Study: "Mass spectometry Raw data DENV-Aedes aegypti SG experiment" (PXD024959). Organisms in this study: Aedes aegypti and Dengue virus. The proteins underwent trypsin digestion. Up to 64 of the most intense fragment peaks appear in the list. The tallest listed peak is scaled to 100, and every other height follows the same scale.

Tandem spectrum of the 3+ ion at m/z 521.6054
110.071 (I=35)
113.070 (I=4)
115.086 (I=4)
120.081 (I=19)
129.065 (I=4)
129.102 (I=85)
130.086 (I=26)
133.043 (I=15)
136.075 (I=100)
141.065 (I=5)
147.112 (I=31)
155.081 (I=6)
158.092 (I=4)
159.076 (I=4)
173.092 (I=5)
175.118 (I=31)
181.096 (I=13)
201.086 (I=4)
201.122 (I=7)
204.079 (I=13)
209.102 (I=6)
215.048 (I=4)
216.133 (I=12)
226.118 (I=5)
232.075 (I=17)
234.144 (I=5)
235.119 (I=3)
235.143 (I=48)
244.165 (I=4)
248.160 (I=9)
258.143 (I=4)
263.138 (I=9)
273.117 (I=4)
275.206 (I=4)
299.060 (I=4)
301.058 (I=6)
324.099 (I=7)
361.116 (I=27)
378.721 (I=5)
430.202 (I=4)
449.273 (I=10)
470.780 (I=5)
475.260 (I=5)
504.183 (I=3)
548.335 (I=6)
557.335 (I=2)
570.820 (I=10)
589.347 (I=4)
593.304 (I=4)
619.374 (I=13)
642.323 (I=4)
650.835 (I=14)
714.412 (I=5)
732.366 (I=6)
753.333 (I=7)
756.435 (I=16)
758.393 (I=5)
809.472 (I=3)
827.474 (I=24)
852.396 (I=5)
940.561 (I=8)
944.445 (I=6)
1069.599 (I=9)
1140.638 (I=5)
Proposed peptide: VYC[Carbamidomethyl]AEIAHAVSSKK
Estimated confidence: 99%
Mods: carbamidomethylation on C3
Chemical formula: C68H111N19O21S
Calculated monoisotopic mass: 1561.7923 Da
Mass error: +1.3 ppm
Explained intensity: 75%
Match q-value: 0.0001
Precursor neutral mass: 1561.794 Da
Stretches of unproven order: none
Peak assignments: 110.071: imm(H), 129.102: y1-H2O, 130.086: y1-NH3, 133.043: imm(C(cam)), 136.075: imm(Y), 147.112: y1, 173.092: int. AE-CO, 201.086: int. AE, 204.079: int. C[Carbamidomethyl]A-CO, 209.102: int. AH, 216.133: y4-H2O^2, 232.075: int. C[Carbamidomethyl]A, 235.143: a2, 258.143: int. AVS, 263.138: b2, 275.206: y2, 324.099: int. YC[Carbamidomethyl], 361.116: int. C[Carbamidomethyl]AE, 378.721: y7^2, 449.273: y4, 470.780: y9^2, 548.335: y5, 570.820: y11^2, 619.374: y6, 642.323: y12-NH3^2, 650.835: y12^2, 732.366: y13^2, 756.435: y7, 809.472: y8-H2O, 827.474: y8, 940.561: y9, 1069.599: y10, 1140.638: y11